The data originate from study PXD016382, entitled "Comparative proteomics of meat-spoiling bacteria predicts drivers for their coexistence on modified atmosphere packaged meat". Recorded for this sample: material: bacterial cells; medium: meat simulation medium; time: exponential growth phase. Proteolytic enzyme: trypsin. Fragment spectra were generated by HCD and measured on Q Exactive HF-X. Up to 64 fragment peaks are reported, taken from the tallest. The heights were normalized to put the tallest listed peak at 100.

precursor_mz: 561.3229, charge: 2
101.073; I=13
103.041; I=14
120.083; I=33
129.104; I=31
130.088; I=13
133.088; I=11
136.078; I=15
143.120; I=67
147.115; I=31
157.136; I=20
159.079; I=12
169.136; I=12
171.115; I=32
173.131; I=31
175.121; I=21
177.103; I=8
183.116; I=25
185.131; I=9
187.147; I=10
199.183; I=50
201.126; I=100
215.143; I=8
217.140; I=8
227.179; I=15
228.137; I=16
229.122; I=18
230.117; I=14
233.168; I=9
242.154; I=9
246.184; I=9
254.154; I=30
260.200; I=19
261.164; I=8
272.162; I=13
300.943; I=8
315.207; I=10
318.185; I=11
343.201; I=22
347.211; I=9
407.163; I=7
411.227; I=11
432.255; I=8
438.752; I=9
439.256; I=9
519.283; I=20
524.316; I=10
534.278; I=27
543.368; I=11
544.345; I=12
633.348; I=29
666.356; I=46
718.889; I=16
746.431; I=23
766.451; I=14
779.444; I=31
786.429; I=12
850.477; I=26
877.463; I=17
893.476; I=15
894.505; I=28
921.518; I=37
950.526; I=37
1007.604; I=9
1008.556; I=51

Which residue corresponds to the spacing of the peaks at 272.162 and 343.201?
For a gap of 71.039, the match is alanine (A), with residue mass 71.037.

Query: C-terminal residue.
K, lysine.

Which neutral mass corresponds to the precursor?
From (m/z − 1.00728) × 2 we get 1120.631 Da.

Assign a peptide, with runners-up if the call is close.
ISAALFSGDIK [secure]

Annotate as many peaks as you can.
120.083	imm F
129.104	y1-H2O+
130.088	y1-NH3+
147.115	y1+
157.136	int AL-CO
159.079	int SA
173.131	a2+
183.116	b2-H2O+
185.131	int AL
201.126	b2+
229.122	int DI
230.117	int SAA
233.168	int LF-CO
254.154	b3-H2O+
260.200	y2+
261.164	int LF
272.162	b3+
315.207	a4+
343.201	b4+
407.163	int FSGD
432.255	y4+
519.283	y5+
666.356	y6+
779.444	y7+
850.477	y8+
921.518	y9+
1008.556	y10+
Probably co-isolated: AVGFLVGQAMK/2 at m/z 560.82, with b2+ 171.115, b3+ 228.137, y5+ 534.278, y6+ 633.348, y7+ 746.431, y9+ 950.526